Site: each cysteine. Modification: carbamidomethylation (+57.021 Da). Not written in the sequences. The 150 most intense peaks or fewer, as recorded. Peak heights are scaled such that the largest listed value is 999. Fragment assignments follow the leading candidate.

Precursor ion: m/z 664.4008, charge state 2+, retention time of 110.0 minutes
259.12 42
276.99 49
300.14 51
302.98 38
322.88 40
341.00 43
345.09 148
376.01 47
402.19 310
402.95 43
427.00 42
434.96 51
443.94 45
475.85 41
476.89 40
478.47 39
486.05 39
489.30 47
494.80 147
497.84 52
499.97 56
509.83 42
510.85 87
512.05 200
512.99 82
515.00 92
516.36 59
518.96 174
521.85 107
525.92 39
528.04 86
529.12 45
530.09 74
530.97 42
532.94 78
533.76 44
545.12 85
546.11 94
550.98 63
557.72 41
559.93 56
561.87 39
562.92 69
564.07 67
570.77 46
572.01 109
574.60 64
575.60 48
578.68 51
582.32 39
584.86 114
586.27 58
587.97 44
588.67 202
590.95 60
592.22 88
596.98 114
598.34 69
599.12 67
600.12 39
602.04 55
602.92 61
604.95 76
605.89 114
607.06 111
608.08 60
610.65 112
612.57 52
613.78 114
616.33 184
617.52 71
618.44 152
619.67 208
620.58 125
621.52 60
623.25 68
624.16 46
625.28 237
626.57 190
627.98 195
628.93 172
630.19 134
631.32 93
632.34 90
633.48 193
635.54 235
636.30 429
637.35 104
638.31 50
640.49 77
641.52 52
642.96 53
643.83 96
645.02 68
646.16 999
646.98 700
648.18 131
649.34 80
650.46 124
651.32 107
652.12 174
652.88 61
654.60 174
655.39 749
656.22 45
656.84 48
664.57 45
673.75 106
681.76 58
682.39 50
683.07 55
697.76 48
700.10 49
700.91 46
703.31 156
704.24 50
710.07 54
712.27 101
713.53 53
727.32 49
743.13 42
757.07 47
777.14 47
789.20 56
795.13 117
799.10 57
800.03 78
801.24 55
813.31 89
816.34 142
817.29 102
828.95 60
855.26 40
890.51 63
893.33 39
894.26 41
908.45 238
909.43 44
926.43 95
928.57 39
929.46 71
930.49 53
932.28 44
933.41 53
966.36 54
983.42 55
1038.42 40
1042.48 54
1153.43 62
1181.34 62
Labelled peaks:
y_3+	345.09
y_4+	402.19
y_10++	521.85
y_6+	616.33
y_6+ isotope	617.52
b_6+	625.28
precursor-H2O++	655.39
y_7+	703.31
y_7+ isotope	704.24
b_7+	712.27
b_8+	813.31
y_8+	816.34
b_9-H2O+	908.45
b_9-H2O+ isotope	909.43
b_9+	926.43
y_9+	929.46
y_9+ isotope	930.49
b_10+	983.42
y_10+	1042.48
Likeliest peptide: DGILLLSTLGGLR, probability 99%
Modifications: none
Elemental formula: C59H106N16O18
Calculated monoisotopic mass: 1326.7871 Da
Explained intensity: 20%
Cleavages seen: 8 of 12
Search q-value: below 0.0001
From protein: D-xylonate dehydratase YjhG (yjhG, P39358)
Residues the ladder does not order: D1-I3, G11-R13

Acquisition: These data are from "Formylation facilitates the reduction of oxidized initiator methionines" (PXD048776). Biological source: Escherichia coli. The sample: method: C18 nanoLC, Orbitrap Fusion Lumos, positive mode, DDA CID. Digestion protease: trypsin. Fragmentation was done with CID. Low-resolution MS/MS; allow 0.5 m/z on fragment masses.